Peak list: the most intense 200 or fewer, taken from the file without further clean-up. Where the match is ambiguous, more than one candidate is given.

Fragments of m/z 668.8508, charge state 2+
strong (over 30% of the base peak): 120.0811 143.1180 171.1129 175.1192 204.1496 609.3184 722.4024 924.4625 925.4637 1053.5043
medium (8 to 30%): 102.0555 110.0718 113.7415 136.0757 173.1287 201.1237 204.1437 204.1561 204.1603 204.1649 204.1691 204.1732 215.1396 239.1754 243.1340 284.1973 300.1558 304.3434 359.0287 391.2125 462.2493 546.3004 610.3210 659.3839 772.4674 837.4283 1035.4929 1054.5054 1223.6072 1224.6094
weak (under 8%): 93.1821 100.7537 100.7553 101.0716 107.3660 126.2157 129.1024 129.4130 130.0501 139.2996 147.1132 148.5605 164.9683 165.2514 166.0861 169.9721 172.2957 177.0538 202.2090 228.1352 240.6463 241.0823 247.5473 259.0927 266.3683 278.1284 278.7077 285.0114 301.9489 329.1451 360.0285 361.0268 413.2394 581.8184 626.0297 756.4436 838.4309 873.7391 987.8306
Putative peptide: LGLESDLFALCR (confident, 99%)
Modified residues: none
Precursor error: +1.0 ppm
Intensity explained: 60%
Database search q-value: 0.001
Order not fixed by the main ion series: none
Peak identities: immonium E (102.0555); immonium F (120.0811); a2 (143.1180); b2 (171.1129); y1 (175.1192); int. LE-CO (215.1396); int. LE (243.1340); y2 (278.1284); b3 (284.1973); int. GLE (300.1558); y3 (391.2125); b4 (413.2394); y4 (462.2493); y5 (609.3184); y5 iso1 (610.3210); y6 (722.4024); y7 (837.4283); y7 iso1 (838.4309); y8 (924.4625); y8 iso1 (925.4637); y9-H2O (1035.4929); y9 (1053.5043); y9 iso1 (1054.5054); y11 (1223.6072); y11 iso1 (1224.6094)

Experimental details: Proteolytic enzyme: trypsin. Acquisition was done on Q Exactive.